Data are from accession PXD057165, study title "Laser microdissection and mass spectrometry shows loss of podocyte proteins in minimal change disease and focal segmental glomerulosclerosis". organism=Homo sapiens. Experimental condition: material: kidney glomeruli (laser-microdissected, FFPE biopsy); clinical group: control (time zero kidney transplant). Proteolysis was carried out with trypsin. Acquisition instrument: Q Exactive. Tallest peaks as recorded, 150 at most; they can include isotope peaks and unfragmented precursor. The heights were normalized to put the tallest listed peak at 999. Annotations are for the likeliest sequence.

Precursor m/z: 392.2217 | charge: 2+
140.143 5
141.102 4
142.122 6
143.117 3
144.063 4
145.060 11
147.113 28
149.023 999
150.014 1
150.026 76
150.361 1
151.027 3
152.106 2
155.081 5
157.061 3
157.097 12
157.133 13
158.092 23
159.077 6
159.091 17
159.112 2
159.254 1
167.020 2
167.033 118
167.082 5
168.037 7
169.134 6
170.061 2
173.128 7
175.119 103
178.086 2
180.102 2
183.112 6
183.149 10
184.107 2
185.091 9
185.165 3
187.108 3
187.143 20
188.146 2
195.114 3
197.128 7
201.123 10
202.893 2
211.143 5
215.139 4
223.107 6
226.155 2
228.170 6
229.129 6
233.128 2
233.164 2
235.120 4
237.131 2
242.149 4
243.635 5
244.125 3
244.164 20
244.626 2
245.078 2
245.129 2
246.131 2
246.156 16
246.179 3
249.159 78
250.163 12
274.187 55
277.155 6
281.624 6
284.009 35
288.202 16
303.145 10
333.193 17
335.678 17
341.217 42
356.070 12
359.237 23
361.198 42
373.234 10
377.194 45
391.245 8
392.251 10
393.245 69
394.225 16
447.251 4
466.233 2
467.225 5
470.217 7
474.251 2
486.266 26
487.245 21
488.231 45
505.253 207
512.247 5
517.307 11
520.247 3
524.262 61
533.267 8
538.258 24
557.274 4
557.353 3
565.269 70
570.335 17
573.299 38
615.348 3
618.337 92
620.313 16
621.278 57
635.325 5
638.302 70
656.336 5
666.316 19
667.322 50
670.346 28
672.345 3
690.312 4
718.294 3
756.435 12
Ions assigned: [(175.119, "y1 +R"), (274.187, "y2 +V"), (486.266, "y4 +PD"), (243.635, "y4 2+"), (573.299, "y5 +S"), (670.346, "y6 +P"), (335.678, "y6 2+"), (211.143, "b2 +LP"), (158.092, "y1-NH3"), (235.120, "y4-NH3 2+"), (183.149, "a2")]
Sequences that fit:
1. LPSPDVR: highly likely, 90%
Monoisotopic mass: 782.4287 Da; Precursor error: +0.2 ppm; Matched intensity: 10%; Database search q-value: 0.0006; Protein match: Uncharacterized protein C1orf198 (C1orf198, Q9H425); Location: 287-293; Species: Homo sapiens; Observed mass: 782.429 Da; Residues the ladder does not order: P4-D5